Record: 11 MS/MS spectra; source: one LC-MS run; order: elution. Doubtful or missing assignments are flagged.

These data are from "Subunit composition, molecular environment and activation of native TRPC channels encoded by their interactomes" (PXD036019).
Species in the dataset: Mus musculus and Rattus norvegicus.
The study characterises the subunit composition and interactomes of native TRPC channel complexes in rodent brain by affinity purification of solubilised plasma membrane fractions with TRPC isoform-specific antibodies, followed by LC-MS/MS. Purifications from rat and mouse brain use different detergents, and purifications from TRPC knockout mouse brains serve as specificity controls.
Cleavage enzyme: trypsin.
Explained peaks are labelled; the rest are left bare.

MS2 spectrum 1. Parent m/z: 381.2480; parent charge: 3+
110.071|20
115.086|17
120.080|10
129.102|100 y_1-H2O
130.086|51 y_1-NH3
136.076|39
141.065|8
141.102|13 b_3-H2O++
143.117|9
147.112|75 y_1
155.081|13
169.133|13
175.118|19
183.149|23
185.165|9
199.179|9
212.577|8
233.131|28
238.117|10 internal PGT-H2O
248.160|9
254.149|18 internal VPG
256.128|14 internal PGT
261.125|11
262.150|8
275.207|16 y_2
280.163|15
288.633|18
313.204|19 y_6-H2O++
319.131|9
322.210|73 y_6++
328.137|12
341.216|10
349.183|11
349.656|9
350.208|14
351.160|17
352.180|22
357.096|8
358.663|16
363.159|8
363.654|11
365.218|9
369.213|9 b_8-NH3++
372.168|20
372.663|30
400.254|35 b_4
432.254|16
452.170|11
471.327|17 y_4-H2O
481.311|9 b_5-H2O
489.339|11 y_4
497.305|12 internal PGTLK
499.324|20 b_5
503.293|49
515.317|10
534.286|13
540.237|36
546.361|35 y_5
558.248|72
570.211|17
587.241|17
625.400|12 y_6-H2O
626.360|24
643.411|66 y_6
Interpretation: KVATVPGTLKK
ID confidence: 90%
Runners-up: none close

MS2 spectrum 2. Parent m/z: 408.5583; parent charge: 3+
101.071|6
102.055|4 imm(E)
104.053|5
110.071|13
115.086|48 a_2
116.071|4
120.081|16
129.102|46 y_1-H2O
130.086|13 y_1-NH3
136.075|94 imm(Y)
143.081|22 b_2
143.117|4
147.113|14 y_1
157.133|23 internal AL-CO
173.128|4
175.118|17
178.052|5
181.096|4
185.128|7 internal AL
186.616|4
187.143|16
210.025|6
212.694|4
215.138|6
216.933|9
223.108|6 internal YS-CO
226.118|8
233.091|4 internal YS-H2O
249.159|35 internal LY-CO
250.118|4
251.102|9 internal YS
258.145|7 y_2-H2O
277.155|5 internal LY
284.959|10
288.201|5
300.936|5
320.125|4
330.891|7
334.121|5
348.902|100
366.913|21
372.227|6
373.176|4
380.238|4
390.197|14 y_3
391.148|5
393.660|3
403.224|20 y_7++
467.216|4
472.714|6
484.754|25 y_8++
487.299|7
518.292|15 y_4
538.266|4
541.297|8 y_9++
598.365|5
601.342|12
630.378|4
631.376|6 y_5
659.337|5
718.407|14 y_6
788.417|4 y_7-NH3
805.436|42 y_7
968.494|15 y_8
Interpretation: AALYSSIKNEK
ID confidence: 98%
Runners-up: none close

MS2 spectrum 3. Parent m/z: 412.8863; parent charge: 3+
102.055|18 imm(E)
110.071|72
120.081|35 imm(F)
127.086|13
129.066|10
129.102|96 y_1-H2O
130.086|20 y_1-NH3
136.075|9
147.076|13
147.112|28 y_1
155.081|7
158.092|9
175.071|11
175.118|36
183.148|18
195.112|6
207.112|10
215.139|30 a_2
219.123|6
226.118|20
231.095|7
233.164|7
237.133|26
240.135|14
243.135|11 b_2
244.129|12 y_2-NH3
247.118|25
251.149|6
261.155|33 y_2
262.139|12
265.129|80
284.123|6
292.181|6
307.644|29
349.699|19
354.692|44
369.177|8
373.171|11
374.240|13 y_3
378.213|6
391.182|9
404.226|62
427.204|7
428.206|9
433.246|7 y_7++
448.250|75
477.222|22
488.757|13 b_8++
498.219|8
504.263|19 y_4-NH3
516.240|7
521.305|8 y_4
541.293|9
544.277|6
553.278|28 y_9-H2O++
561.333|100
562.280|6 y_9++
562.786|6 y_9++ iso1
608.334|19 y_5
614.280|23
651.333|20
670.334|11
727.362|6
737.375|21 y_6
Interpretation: LEEKESFLNK
ID confidence: 99%
Runners-up: none close

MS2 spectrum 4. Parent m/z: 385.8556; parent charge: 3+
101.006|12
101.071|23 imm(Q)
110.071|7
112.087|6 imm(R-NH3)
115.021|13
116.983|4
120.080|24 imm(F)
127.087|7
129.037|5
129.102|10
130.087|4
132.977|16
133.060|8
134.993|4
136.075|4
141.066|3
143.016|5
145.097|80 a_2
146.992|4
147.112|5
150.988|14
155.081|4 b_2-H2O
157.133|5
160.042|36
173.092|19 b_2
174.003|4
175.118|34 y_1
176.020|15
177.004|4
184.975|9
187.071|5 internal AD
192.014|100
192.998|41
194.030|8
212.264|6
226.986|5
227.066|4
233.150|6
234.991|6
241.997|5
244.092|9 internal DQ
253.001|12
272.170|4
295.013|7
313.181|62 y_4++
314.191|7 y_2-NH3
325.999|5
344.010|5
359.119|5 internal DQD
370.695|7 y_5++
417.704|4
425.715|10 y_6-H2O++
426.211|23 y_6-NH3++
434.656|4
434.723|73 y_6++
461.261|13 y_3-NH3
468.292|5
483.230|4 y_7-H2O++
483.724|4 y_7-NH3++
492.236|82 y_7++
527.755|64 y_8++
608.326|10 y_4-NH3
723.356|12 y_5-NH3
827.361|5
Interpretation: TADQDFFRR
ID confidence: 95%
Runners-up: none close

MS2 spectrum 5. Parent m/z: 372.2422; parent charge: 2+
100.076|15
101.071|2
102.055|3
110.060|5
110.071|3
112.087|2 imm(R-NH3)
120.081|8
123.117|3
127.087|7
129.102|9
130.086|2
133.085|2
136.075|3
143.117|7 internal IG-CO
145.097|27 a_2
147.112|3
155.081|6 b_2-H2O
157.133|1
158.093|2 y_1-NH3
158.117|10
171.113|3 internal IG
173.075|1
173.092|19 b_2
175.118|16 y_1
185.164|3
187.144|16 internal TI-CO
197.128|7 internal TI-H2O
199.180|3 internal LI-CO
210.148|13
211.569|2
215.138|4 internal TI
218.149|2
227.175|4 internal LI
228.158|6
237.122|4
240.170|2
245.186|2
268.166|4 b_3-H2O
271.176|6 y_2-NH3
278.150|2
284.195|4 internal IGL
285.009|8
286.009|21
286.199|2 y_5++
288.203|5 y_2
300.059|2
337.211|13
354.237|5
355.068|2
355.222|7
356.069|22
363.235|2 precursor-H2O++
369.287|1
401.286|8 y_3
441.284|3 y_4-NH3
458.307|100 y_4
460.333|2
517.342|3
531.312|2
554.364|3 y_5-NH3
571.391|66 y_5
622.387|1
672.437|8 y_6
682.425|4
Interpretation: ATIGLIR
ID confidence: 95%
Runners-up: none close

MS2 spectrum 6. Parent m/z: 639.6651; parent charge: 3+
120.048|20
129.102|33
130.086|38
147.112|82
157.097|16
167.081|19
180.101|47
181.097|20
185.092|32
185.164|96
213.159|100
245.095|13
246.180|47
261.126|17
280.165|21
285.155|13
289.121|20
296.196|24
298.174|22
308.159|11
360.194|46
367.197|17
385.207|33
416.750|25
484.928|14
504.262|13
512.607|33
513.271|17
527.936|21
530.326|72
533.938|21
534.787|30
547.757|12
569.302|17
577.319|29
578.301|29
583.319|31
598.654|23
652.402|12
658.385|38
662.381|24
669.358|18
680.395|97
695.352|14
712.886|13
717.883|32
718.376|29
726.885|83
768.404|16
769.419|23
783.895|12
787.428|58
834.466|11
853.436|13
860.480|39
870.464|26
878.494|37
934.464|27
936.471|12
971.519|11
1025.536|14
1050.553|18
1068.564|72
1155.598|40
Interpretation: not identified

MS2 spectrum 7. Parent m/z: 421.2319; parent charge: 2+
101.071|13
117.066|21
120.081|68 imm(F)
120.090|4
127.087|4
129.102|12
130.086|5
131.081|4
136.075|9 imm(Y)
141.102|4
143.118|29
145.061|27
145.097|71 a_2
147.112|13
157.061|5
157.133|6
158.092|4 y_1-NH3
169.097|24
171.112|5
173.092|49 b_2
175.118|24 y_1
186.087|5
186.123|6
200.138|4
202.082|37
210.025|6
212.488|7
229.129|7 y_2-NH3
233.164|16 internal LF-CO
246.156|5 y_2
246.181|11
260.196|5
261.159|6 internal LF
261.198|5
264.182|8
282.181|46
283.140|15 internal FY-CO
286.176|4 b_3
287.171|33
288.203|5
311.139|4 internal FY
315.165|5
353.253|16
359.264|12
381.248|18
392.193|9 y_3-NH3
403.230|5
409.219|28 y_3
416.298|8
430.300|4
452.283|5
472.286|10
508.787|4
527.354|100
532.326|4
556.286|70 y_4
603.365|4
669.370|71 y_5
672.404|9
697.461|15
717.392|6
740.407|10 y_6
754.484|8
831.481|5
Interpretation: TALFYAR
ID confidence: 95%
Runners-up: none close

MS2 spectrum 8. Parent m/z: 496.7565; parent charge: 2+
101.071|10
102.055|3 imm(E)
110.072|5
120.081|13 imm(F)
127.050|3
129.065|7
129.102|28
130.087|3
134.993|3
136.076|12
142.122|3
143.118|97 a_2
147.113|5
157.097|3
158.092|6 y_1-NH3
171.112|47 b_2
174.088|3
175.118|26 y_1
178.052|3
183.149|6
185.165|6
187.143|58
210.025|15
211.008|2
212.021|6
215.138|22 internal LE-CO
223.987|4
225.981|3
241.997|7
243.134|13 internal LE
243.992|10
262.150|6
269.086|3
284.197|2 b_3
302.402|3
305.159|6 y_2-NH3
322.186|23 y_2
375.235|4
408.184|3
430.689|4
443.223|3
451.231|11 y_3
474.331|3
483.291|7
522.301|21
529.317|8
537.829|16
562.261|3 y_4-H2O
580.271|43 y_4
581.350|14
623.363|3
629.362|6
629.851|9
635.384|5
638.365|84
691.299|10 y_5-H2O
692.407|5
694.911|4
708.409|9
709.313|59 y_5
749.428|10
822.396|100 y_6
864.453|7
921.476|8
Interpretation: AVLEEEFR
ID confidence: 98%
Runners-up: none close
Probably mixed in: AGDGGIFISR/2 at m/z 496.76, with b_2 129.065, y_2 262.150, y_3 375.235, y_4 522.301, y_5 635.384, y_6 692.407, y_7 749.428, y_8 864.453, y_9 921.476

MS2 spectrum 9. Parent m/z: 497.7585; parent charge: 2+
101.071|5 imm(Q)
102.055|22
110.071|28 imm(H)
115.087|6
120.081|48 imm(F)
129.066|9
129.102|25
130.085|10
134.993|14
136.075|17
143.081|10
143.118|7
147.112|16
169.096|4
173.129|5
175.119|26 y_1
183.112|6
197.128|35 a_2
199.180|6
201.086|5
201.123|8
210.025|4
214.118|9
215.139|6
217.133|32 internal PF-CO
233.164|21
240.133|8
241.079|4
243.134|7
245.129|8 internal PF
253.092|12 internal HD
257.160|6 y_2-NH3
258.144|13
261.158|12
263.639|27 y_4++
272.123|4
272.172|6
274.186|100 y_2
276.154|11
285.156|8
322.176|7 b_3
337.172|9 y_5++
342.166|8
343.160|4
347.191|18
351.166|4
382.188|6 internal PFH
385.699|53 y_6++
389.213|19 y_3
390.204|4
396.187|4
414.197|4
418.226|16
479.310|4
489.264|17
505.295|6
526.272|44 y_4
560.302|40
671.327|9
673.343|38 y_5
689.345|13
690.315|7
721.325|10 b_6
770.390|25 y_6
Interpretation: [-17.0265]-QIPFHDVR
ID confidence: 90%
Runners-up: none close

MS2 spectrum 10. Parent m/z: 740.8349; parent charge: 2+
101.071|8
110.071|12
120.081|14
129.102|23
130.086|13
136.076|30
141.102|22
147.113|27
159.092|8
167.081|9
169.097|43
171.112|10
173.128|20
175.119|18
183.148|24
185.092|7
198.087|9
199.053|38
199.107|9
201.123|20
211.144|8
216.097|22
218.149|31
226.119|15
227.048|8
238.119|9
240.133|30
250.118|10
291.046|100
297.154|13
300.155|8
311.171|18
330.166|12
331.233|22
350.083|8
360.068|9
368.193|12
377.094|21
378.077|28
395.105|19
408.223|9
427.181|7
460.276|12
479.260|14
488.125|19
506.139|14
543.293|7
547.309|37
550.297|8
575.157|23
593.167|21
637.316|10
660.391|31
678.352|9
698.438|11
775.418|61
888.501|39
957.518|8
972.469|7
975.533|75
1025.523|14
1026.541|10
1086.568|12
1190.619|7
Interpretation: unidentified

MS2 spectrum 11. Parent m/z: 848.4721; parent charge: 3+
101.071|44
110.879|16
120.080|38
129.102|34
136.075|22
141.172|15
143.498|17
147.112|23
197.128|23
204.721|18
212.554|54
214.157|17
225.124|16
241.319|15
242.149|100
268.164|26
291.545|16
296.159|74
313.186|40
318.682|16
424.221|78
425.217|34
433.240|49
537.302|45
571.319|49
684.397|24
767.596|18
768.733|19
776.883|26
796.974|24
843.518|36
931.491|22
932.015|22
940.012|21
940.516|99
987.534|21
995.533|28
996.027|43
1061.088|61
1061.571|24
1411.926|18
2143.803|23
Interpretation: unassigned